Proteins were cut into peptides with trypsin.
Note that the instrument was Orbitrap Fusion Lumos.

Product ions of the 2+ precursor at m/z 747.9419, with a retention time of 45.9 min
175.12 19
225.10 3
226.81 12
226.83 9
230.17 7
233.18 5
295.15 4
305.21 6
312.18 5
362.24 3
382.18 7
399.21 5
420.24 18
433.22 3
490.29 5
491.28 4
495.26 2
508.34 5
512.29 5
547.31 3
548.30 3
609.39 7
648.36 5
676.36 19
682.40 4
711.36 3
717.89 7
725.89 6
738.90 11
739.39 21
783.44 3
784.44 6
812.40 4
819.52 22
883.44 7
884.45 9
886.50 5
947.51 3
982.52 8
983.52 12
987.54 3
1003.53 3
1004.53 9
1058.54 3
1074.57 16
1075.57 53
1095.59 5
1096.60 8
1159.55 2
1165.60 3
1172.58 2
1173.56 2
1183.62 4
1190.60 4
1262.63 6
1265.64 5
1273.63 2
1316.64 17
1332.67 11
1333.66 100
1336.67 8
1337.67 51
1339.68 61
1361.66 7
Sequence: [+304.2071]-GQGEPLTGK[+304.2071]
Confidence in the match: 0.90
Other possibilities: -
Chemical formula: C53[13C]14H113N13[15N]4O20 | Mass error: -0.4 ppm | Intensity explained: 12% | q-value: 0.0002 | Residues the ladder does not order: P5-L6, G8-K9
Identified fragments: 305.21 cleaved tag, 362.24 b1+, 490.29 b2+, 508.34 y2+, 547.31 b3+, 609.39 y3+, 648.36 a4+, 676.36 b4+, 819.52 y5+, 886.50 b6+, 987.54 b7+
Probable co-eluting peptide: [+304.2071]-DAGYTAVISHR (2+), giving 175.12 y1+, 312.18 y2+, 399.21 y3+, 491.28 b2+, 512.29 y4+, 548.30 b3+, 682.40 y6+, 711.36 b4+, 812.40 b5+, 883.44 b6+, 982.52 b7+, 1003.53 y9+, 1074.57 y10+, 1095.59 b8+